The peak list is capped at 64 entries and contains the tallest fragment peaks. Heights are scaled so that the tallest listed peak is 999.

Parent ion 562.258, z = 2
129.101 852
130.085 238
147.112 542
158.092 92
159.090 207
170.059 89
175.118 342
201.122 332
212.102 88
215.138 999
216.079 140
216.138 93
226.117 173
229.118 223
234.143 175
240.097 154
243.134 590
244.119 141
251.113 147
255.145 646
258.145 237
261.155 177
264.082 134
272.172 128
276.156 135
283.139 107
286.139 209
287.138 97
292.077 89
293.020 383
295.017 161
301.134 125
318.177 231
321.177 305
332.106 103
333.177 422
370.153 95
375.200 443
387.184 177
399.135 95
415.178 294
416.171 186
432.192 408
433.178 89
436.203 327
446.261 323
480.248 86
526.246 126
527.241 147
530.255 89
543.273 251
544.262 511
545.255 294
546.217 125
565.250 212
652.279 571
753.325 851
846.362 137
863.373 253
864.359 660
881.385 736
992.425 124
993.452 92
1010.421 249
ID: LEQTSEDSSK
Posterior probability: 0.99
Also possible: none
Chemical formula: C44H74N12O22
Calculated mass: 1122.5041 Da
Intensity explained: 48%
Backbone bonds with an ion: 9 of 9
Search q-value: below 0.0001
Source protein: 5'-nucleotidase (NT5E, P21589)
Location: 41-50
Order not shown by the fragments: none
Assigned peaks:
| m/z | ion |
|---|---|
| 129.101 | y1-H2O |
| 130.085 | y1-NH3 |
| 147.112 | y1 |
| 215.138 | a2 |
| 234.143 | y2 |
| 243.134 | b2 |
| 321.177 | y3 |
| 332.106 | int SED |
| 432.192 | y8-H2O++ |
| 436.203 | y4 |
| 565.250 | y5 |
| 652.279 | y6 |
| 753.325 | y7 |
| 863.373 | y8-H2O |
| 864.359 | y8-NH3 |
| 881.385 | y8 |
| 992.425 | y9-H2O |
| 1010.421 | y9 |

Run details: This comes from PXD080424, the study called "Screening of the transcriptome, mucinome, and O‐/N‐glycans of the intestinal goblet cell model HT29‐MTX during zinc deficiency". Organism: Homo sapiens. Digestion of the proteins employed trypsin. Fragmentation by HCD; spectra measured on Orbitrap Eclipse.